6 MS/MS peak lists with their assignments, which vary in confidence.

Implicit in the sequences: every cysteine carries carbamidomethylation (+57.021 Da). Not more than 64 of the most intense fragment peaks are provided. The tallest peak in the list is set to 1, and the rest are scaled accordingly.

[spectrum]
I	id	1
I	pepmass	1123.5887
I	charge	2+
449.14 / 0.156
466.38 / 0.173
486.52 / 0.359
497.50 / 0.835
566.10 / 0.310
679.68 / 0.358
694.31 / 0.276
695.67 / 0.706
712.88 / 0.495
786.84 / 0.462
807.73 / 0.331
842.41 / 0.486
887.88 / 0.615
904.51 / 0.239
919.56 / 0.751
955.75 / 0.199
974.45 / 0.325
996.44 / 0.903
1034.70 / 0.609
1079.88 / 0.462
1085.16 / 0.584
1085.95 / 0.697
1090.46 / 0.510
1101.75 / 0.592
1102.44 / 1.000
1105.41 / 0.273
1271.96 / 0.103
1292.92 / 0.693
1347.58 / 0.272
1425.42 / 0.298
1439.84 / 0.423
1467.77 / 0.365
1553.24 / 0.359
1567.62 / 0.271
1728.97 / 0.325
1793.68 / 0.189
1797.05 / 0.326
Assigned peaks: y5 at 679.68; y6 +Y at 842.41; y7 +L at 955.75; y11 at 1439.84; y12 +L at 1553.24; b6 at 694.31; b7 +L at 807.73; b15 at 1797.05; b8-NH3 at 919.56
Leading candidate: (+26.02)-ALLELQLEPEELYQTFQR (long shot)

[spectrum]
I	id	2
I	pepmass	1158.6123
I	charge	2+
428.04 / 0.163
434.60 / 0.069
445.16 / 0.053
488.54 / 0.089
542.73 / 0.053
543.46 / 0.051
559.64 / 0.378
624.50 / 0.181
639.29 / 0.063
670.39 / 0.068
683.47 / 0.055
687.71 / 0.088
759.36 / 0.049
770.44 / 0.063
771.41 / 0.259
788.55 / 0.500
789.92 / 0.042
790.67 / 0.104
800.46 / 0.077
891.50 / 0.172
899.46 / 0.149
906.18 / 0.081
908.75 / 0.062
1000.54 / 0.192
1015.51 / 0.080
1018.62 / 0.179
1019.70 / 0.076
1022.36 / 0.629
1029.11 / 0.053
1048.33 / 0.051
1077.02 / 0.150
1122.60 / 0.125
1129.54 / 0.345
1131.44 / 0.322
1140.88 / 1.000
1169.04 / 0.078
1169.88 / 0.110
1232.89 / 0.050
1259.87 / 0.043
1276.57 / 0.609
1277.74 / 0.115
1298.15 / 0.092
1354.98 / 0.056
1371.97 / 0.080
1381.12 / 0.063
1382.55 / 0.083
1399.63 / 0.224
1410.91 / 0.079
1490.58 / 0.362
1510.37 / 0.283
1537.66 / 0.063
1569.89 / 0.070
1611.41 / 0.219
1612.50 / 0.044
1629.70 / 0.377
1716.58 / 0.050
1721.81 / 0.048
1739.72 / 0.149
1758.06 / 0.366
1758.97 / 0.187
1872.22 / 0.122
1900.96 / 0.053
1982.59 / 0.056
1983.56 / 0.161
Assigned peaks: y4 at 445.16; y5 +N at 559.64; y6 +Q at 687.71; y7 +T at 788.55; y9 +TE at 1018.62; y11 +EE at 1276.57; y13 +TI at 1490.58; b5 at 624.50; b10 at 1169.88; b12 +ET at 1399.63; b14 +ET at 1629.70; b15 +Q at 1758.06; b16 +N at 1872.22; y6-NH3 at 670.39; y7-H2O at 770.44; y7-NH3 at 771.41; y9-H2O at 1000.54; y17-H2O at 1900.96; y8-H2O or a8 at 899.46; y9 iso1 at 1019.70; y11 iso1 at 1277.74; b15 iso1 at 1758.97
Leading candidate: (+42.01)-LLEIITTTIEETETQNQGIK (very likely)
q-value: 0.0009; Protein: Epiplakin (EPPK1, P58107); Location: 1827-1846

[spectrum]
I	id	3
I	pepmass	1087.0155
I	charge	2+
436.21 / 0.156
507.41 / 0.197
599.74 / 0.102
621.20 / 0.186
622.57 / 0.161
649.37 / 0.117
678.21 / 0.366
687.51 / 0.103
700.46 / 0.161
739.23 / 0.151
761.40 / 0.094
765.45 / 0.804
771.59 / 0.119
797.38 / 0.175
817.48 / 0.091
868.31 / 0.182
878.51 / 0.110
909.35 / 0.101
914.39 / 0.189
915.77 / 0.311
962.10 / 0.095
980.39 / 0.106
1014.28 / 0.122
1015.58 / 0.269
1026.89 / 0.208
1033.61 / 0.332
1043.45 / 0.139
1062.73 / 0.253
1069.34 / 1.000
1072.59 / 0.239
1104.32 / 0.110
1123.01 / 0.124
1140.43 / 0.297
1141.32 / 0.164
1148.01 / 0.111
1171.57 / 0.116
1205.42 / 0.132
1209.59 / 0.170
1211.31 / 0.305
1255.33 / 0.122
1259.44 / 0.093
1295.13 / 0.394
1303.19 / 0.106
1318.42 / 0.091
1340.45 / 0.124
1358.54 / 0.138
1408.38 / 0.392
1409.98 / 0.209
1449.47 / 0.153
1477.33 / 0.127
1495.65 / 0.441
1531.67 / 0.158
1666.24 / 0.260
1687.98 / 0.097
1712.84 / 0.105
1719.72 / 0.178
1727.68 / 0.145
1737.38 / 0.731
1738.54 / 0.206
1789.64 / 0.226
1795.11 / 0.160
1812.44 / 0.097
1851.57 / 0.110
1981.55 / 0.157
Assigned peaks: y4 at 436.21; y5 +A at 507.41; y6 +N at 621.20; y7 +G at 678.21; y8 +S at 765.45; y9 +L at 878.51; y11 +DM(+15.99) at 1140.43; y12 +A at 1211.31; y13 +F at 1358.54; b10 at 1033.61; b13 +DM(+15.99)L at 1408.38; b14 +S at 1495.65; b19 at 1851.57; y13-H2O at 1340.45; b8-H2O at 797.38; b17-H2O at 1719.72; y11 iso1 at 1141.32
Leading candidate: (+42.01)-AGTLSITEFADM(+15.99)LSGNAGGFR (very likely)
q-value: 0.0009; Protein: Plectin (PLEC, Q15149); Location: 4361-4381

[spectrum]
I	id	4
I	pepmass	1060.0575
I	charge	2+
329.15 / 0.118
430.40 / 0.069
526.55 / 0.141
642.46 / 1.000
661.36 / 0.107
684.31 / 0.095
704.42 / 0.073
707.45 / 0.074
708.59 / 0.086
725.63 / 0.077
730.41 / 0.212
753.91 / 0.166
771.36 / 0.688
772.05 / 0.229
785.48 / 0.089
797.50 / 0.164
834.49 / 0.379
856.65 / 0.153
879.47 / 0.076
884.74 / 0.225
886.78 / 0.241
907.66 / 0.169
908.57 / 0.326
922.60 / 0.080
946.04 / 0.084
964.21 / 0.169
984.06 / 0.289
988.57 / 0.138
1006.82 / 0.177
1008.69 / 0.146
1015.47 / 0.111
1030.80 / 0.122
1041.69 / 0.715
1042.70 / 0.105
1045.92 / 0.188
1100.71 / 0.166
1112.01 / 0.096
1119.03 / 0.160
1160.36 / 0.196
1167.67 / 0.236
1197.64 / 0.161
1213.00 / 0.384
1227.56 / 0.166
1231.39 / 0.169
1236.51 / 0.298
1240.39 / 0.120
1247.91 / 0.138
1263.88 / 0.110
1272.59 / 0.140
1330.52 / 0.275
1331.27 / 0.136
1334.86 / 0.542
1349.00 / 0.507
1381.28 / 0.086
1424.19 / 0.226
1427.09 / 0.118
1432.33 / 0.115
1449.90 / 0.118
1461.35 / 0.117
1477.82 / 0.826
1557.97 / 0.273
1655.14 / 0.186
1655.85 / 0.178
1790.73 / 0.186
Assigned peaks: y3 +PGR at 329.15; y4 +T at 430.40; y6 +PD at 642.46; y7 +E at 771.36; y8 +I at 884.74; y12 at 1213.00; b7 at 907.66; b8 +T at 1008.69; b12 at 1349.00; b13 +E at 1477.82; b14-NH3 at 1557.97; a7 at 879.47; a13 at 1449.90
Leading candidate: FLE(+14.02)VQYLTGGLIEPDTPGR (long shot)

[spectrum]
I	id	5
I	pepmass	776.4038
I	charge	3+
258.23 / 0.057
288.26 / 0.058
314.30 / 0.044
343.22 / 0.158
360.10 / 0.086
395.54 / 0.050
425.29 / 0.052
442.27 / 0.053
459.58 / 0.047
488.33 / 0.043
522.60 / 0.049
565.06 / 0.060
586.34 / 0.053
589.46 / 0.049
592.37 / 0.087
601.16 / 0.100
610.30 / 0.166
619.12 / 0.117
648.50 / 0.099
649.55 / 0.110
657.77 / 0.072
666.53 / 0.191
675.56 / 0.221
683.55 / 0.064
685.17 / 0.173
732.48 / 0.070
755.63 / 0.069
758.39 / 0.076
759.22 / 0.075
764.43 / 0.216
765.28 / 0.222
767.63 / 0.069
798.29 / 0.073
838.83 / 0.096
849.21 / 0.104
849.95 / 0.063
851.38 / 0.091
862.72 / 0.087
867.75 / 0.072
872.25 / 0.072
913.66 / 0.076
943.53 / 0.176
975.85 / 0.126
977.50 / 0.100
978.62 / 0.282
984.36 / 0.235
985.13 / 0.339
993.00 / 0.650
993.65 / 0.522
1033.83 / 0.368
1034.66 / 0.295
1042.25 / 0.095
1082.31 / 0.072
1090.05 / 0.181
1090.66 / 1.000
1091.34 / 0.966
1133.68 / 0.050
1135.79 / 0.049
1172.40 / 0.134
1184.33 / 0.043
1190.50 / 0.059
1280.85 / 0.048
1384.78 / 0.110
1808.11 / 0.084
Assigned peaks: no assignments
Leading candidate: no reliable match

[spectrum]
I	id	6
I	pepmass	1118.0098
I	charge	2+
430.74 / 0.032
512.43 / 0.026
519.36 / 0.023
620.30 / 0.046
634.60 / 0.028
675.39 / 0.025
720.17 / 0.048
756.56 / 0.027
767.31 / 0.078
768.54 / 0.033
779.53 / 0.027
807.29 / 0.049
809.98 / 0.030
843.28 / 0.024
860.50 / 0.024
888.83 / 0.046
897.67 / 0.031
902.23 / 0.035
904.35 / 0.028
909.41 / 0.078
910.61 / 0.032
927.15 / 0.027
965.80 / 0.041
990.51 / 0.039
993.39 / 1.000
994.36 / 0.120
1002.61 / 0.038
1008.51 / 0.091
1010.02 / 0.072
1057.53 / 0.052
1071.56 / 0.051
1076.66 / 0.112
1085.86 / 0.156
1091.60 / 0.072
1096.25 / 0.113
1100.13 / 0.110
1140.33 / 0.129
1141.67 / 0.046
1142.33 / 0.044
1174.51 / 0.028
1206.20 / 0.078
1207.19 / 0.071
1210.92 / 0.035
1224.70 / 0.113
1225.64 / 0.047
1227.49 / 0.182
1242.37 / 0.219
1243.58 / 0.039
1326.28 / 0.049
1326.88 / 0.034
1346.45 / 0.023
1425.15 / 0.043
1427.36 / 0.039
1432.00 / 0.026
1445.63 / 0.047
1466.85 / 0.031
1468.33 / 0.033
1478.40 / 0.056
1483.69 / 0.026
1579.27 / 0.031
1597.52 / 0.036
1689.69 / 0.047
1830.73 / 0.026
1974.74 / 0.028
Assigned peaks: y5 at 620.30; y6 +F at 767.31; y8 +PE at 993.39; y14 at 1689.69; b11 at 1242.37; b11-H2O at 1224.70; b14-H2O at 1597.52; y8 iso1 at 994.36; b11-H2O iso1 at 1225.64
Leading candidate: ADFVLMDTVSM(+31.99)PEFM(+15.99)ANLR (long shot); or ADFVLM(+15.99)DTVSM(+31.99)PEFMANLR (long shot)
Same sequence; the site is what is uncertain.

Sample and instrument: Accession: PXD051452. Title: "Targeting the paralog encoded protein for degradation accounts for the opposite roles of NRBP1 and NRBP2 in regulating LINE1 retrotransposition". The sample derives from Homo sapiens. Digest: trypsin. Low-resolution MS/MS; allow 0.5 m/z on fragment masses.